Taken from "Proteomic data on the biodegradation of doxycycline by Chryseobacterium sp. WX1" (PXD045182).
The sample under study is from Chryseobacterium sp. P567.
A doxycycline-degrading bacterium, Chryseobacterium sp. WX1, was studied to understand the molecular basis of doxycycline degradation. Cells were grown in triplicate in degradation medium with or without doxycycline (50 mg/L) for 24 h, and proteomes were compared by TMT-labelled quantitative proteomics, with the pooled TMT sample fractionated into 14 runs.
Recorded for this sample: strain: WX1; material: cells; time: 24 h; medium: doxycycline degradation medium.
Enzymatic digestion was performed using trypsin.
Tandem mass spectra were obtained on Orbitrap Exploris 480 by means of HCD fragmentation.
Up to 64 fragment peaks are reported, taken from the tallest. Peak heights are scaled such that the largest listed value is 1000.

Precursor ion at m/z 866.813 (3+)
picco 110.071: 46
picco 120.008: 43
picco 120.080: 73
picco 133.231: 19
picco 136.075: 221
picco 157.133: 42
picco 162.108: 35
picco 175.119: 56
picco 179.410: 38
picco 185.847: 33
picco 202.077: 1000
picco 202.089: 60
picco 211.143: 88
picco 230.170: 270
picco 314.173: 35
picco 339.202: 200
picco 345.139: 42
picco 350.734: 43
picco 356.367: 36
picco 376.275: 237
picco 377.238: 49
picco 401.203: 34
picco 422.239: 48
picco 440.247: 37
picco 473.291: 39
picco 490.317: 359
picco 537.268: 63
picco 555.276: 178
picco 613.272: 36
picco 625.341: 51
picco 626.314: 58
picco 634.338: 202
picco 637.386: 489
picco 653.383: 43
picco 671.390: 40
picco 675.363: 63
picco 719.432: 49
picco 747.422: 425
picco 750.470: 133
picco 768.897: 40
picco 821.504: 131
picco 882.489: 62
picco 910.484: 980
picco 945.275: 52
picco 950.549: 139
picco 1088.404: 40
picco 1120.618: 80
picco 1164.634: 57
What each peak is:
376.275  y1 +K(tmt)
490.317  y2 +N
637.386  y3 +F
750.470  y4 +I
821.504  y5 +A
950.549  y6 +E
377.238  b1 +(tmt)-F
634.338  b3 +EQ
747.422  b4 +L
910.484  b5 +Y
1120.618  b7 +PL
473.291  y2-NH3
882.489  a5
211.143  int. PL
339.202  int. PLQ
345.139  int. QTD
401.203  int. TDAI
440.247  int. PLQT
555.276  int. PLQTD
626.314  int. PLQTDA
120.080  immonium F
136.075  immonium Y
230.170  cleaved tag
Candidate: (tmt)-FEQLYPLQTDAIEAIFNK(tmt) - high, 99%
Modifications: a TMT 6/10/11-plex tag on the N-terminus and a TMT 6/10/11-plex tag on K18
Theoretical neutral mass: 2597.4147 Da
Share of listed intensity explained: 69%
Backbone bonds with an ion: 11 of 17
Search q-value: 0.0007
Observed mass: 2597.417 Da
Residues whose order the peaks leave open: E2-Q3, P6-L7, Q8-I12